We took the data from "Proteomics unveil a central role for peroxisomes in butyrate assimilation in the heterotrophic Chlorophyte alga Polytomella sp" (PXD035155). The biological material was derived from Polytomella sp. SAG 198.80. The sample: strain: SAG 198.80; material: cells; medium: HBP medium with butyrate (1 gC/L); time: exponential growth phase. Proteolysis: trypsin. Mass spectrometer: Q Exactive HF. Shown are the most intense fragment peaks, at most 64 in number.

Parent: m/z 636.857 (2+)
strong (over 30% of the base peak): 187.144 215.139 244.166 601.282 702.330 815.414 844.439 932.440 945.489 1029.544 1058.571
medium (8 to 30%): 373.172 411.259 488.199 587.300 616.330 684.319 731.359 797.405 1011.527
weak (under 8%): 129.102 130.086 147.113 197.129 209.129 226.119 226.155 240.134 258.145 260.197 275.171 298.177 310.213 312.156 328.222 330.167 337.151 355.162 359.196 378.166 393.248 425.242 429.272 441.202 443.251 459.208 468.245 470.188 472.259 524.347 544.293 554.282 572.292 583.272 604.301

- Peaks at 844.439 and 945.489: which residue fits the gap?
  Between the peaks lies a gap of 101.050, matching threonine (T), for which the residue mass is 101.048.

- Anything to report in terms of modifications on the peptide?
  No, none to report.

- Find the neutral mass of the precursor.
  The neutral mass is 1271.699 Da, from (m/z − 1.00728) × 2.

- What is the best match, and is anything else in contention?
  TLLTLDEKDPK (0.99)

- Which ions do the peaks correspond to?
  y(1)-H2O = 129.10; y(1)-NH3 = 130.09; y(1) = 147.11; a(2) = 187.14; b(2)-H2O = 197.13; b(2) = 215.14; y(2)-H2O = 226.16; int EK-H2O = 240.13; y(2) = 244.17; int EK = 258.15; b(3)-H2O = 310.21; int TLD-H2O = 312.16; b(3) = 328.22; int TLD = 330.17; int DEK-H2O = 355.16; y(3) = 359.20; int DEK = 373.17; b(4)-H2O = 411.26; b(4) = 429.27; int LTLD = 443.25; int TLDE = 459.21; int DEKD = 488.20; b(5)-H2O = 524.35; y(5) = 616.33; y(6) = 731.36; y(7) = 844.44; y(8) = 945.49; b(9)-H2O = 1011.53; b(9) = 1029.54; y(9) = 1058.57

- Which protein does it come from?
  40S ribosomal protein S9 (PPAR00522_LOCUS22272, A0A7S0YU52, Polytomella parva), residues 60 to 70 (shared; other genes: 1).

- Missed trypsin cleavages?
  Cleavage did not occur after K8; the total is 1.